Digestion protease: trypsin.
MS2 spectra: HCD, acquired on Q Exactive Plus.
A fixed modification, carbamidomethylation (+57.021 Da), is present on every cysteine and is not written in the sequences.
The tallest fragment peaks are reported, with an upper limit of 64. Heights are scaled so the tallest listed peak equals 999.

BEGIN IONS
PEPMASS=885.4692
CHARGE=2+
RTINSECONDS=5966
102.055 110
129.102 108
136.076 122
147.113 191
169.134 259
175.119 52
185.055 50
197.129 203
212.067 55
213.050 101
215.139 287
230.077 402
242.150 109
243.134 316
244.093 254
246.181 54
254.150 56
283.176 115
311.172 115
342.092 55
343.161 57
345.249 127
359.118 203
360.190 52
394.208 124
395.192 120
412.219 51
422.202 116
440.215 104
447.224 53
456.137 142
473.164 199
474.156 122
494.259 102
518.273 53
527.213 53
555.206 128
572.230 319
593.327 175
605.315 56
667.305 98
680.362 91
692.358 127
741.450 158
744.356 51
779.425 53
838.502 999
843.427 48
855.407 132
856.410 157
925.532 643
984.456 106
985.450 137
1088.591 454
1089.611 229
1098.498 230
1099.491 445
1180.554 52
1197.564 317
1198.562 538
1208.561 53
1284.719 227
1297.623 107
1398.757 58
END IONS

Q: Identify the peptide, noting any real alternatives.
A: LEEGGPVYSPPAEVVVK (confidence 99%)

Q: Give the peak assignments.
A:
  102.055 immonium E
  129.102 y1-H2O
  136.076 immonium Y
  147.113 y1
  215.139 a2
  243.134 b2
  244.093 int. EGG
  246.181 y2
  254.150 int. GPV
  311.172 int. GGPV
  345.249 y3
  360.190 int. PVY
  395.192 int. PPAE
  447.224 int. PVYS
  494.259 int. PPAEV
  593.327 int. PPAEVV
  741.450 y7
  838.502 y8
  925.532 y9
  1088.591 y10
  1284.719 y12
  1398.757 y14
Likely interfering peptide: DNENVVNEYSSELEK [z=2] - b2 230.077, b3 359.118, b4 473.164, b5 572.230, y5 605.315, y7 855.407, y8 984.456, y9 1098.498, y10 1197.564